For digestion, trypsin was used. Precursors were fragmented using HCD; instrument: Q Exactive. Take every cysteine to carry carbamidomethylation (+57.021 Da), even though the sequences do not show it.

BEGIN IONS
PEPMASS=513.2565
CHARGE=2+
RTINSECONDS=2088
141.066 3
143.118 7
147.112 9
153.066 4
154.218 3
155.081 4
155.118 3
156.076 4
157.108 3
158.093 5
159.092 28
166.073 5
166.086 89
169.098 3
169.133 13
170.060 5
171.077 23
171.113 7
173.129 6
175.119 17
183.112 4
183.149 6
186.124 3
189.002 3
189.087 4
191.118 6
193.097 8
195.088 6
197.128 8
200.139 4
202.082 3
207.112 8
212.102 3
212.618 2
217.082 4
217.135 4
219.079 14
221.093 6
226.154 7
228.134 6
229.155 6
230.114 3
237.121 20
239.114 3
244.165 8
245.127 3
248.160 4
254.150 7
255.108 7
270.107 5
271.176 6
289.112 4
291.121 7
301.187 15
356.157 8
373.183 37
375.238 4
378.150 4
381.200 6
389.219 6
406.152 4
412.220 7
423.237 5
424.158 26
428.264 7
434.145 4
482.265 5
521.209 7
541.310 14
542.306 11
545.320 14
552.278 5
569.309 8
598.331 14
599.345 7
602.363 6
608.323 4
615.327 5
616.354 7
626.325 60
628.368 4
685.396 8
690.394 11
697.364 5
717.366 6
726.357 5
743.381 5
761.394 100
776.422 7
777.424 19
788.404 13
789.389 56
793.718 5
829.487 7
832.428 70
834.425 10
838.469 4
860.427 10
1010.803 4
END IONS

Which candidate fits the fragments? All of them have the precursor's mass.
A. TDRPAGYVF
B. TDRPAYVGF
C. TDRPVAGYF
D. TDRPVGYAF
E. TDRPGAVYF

D fits best.

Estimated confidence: firm
Peak assignments: 166.086 (y(1)), 237.121 (y(2)), 217.082 (b(2)), 373.183 (b(3)), 569.309 (b(5)), 626.325 (b(6)), 789.389 (b(7)), 860.427 (b(8)), 356.157 (b(3)-NH3), 552.278 (b(5)-NH3), 189.087 (a(2)), 541.310 (a(5)), 598.331 (a(6)), 761.394 (a(7)), 832.428 (a(8)), 254.150 (int. PVG)